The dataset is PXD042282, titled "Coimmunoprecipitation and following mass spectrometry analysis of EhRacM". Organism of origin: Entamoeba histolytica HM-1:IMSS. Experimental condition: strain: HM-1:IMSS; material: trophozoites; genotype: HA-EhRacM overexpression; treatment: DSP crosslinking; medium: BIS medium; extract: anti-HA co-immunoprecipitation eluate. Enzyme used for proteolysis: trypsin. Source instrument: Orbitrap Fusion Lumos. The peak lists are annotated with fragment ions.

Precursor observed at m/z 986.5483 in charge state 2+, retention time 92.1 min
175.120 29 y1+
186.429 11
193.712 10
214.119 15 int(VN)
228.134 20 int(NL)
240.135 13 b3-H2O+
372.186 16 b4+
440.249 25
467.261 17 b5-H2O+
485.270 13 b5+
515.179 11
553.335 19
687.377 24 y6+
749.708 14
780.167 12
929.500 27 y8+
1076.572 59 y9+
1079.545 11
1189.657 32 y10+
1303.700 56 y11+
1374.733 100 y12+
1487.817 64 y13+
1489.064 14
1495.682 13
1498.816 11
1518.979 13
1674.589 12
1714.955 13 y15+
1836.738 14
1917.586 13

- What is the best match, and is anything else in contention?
  GTVNLIANLFELGLVNER
Confidence in the match: confident

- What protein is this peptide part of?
  MIF4G domain-containing protein (EHI_063040, C4M8H1), residues 583 to 600 (other genes whose proteins hold it: 1).

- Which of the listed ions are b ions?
  b4 and b5.